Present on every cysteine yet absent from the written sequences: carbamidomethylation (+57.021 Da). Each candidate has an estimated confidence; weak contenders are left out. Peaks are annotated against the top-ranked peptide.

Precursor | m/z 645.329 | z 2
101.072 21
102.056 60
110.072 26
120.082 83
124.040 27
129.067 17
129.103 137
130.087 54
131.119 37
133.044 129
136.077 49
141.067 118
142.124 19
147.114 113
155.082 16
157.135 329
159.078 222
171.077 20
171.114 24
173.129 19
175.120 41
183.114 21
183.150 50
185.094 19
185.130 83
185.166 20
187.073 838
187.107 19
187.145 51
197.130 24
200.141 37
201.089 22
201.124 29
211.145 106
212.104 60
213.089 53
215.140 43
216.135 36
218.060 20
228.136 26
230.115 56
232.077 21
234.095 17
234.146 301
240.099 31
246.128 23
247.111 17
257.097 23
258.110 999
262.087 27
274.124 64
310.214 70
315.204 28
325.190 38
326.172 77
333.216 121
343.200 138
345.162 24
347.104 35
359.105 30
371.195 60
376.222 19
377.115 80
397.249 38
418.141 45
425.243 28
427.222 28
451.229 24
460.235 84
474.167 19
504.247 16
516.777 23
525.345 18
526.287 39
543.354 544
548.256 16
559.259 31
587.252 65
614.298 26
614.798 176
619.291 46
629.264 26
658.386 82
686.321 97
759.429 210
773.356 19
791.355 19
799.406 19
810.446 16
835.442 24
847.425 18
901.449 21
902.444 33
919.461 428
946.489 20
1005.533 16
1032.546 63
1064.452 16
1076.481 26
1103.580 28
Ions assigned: 147.114: y1; 234.146: y2; 333.216: y3; 543.354: y5; 658.386: y6; 759.429: y7; 919.461: y8; 460.235: y8(2+); 1032.546: y9; 516.777: y9(2+); 1103.580: y10; 187.073: b2; 258.110: b3; 371.195: b4; 129.103: y1-18; 130.087: y1-17; 216.135: y2-18; 315.204: y3-18; 525.345: y5-18; 901.449: y8-18; 451.229: y8-18(2+); 240.099: b3-18; 159.078: a2; 230.115: a3; 343.200: a4; 157.135: internal AI-28; 183.150: internal PL-28; 185.094: internal DP-28; 185.130: internal AI; 201.089: internal EA; 211.145: internal PL; 213.089: internal DP; 246.128: internal IC-28; 262.087: internal CT; 274.124: internal IC; 310.214: internal PLV; 326.172: internal DPL; 345.162: internal AIC; 359.105: internal CTD-18; 377.115: internal CTD; 397.249: internal PLVS; 425.243: internal DPLV; 427.222: internal TDPL; 474.167: internal CTDP; 102.056: Imm-E; 133.044: Imm-C(cam)
Best candidate: GEAICTDPLVSK
How sure: confident, 99%
PTMs: only the fixed ones
Theoretical neutral mass: 1288.6333 Da
Share of listed intensity explained: 76%
Protein: Succinate-semialdehyde dehydrogenase, mitochondrial (ALDH5A1, P51649)
Location: 268-279
Neutral mass: 1288.643 Da
Residues the ladder does not order: G1-E2, P8-L9

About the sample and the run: This one is from Homo sapiens. The sample: method: Q Exactive, LC-MS/MS. Fragmented using HCD.